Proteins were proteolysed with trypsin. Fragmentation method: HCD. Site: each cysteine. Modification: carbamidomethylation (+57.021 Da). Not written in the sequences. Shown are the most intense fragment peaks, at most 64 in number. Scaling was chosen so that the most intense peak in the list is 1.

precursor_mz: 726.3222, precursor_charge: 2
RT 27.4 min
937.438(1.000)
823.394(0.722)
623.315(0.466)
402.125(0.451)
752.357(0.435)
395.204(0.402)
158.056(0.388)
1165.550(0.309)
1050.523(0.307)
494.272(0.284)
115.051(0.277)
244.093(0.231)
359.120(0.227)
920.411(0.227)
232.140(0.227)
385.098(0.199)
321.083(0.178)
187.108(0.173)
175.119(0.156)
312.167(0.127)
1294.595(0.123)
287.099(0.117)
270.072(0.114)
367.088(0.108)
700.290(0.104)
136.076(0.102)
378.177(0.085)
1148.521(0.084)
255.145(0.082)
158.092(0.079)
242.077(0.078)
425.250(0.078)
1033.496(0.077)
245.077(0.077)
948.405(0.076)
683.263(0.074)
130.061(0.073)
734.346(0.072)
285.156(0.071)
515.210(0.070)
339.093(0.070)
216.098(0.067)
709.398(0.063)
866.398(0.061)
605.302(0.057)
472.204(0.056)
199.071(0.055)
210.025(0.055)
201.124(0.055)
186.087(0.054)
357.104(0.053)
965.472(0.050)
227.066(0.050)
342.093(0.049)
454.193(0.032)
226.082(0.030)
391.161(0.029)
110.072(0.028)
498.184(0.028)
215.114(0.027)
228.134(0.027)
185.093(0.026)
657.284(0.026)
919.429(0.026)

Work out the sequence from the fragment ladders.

Given a precursor m/z of 726.3222 and a charge of 2+, the neutral mass equals 1450.630 Da.

y series, read from the C-terminus, starting from water plus a proton (19.018):
y1 175.119: +156.101 = R
y2 232.140: +57.021 = G
y3 395.204: +163.064 = Y
y4 494.272: +99.068 = V
y5 623.315: +129.043 = E
y6 752.357: +129.042 = E
y7 823.394: +71.037 = A
y8 937.438: +114.044 = N
y9 1050.523: +113.085 = L/I
y10 1165.550: +115.027 = D
y11 1294.595: +129.045 = E
From: last y ion; to: whole peptide (MH+); difference: 157.04 = N with the terminal +43.01

b series (read from the N-terminus; start 1.007, a proton):
b1 158.056: +157.049 = N with the terminal +43.01
b2 287.099: +129.043 = E
b3 402.125: +115.026 = D
b4 515.210: +113.085 = L/I
b6 700.290: +185.080 = possibly A + N, or G + Q

Peptide matched to the spectrum: (+43.01)-NEDLNAEEVYGR, computed mass 1450.632 Da. Note that the steps do not separate L from I.

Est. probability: 90%
Interpreted peaks: {"937.44": "y8", "823.39": "y7", "623.32": "y5", "402.13": "b3", "752.36": "y6", "395.20": "y3", "158.06": "b1", "1165.55": "y10", "1050.52": "y9", "494.27": "y4", "920.41": "y8-NH3", "232.14": "y2", "385.10": "b3-NH3", "175.12": "y1", "1294.60": "y11", "287.10": "b2", "270.07": "b2-NH3", "700.29": "b6", "136.08": "imm Y", "378.18": "y3-NH3", "1148.52": "y10-NH3", "158.09": "y1-NH3", "1033.50": "y9-NH3", "245.08": "internal ED", "683.26": "b6-NH3", "130.06": "a1", "734.35": "y6-H2O", "515.21": "b4", "605.30": "y5-H2O", "472.20": "internal EDLN", "186.09": "internal NA", "227.07": "internal ED-H2O", "498.18": "b4-NH3", "215.11": "y2-NH3", "228.13": "internal LN", "919.43": "y8-H2O"}